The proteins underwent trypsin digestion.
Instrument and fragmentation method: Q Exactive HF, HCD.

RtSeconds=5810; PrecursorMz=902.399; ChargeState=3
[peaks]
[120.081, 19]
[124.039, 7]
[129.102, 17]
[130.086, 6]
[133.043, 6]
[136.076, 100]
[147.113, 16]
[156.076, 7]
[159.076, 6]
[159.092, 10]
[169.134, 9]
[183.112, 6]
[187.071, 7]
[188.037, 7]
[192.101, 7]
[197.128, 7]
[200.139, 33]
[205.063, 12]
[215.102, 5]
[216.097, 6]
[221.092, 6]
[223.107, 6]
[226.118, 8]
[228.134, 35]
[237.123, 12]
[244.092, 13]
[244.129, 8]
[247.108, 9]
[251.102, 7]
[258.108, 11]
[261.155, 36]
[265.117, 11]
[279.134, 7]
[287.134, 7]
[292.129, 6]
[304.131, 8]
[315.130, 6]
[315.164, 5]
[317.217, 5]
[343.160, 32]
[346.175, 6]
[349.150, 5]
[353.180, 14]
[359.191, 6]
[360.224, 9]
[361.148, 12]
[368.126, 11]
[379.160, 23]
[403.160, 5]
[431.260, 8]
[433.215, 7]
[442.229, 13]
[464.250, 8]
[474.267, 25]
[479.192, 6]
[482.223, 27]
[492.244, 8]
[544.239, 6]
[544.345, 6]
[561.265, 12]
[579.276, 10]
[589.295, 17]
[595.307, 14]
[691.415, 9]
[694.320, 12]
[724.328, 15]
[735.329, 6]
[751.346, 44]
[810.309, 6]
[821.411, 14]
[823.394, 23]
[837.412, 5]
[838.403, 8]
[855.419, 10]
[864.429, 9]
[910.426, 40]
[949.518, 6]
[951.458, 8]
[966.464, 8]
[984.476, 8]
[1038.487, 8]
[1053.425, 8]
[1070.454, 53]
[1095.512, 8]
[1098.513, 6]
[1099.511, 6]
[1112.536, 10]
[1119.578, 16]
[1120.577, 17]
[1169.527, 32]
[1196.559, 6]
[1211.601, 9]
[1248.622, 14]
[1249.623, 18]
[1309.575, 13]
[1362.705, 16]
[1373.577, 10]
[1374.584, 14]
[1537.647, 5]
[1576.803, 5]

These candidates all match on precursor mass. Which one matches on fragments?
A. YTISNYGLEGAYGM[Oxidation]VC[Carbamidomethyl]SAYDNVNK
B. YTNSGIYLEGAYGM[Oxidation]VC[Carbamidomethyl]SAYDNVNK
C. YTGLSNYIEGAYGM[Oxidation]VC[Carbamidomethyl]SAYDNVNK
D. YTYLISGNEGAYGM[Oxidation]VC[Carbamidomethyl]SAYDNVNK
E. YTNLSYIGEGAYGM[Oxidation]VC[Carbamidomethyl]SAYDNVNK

E, YTNLSYIGEGAYGM[Oxidation]VC[Carbamidomethyl]SAYDNVNK. The b and y ions that match come to 13 for A, 13 for B, 12 for C, 12 for D and 15 for E.

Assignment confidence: 99%
Fragment annotation: 136.076 immonium Y, 1070.454 y_9, 910.426 y_8, 261.155 y_2, 228.134 NL internal, 200.139 NL-CO internal, 474.267 y_4, 379.160 b_3, 823.394 y_7, 129.102 y_1-H2O, 589.295 y_5, 147.113 y_1, 724.328 b_6-H2O, 1374.584 y_12 isotope, 1309.575 y_12-CH4SO, 244.092 GEG internal, 361.148 b_3-H2O, 205.063 GM[Oxidation] internal, 237.123 a_2, 561.265 b_5-H2O, 258.108 EGA internal, 368.126 YGM[Oxidation] internal, 265.117 b_2, 1373.577 y_12, 855.419 b_7, 579.276 b_5, 360.224 y_3, 247.108 b_2-H2O, 838.403 b_7-NH3, 464.250 a_4, 244.129 y_2-NH3, 492.244 b_4, 1053.425 y_9-NH3, 304.131 GM[Oxidation]V internal, 251.102 SY internal, 187.071 GE internal, 292.129 GAY internal, 315.130 GEGA internal, 1099.511 b_10 isotope, 223.107 SY-CO internal, 133.043 immonium C(cam), 1098.513 b_10, 159.076 SA internal, 221.092 YG internal, 216.097 TN internal, 130.086 y_1-NH3, 735.329 y_6-NH3, 315.164 NLS internal, 837.412 b_7-H2O, 349.150 GAYG internal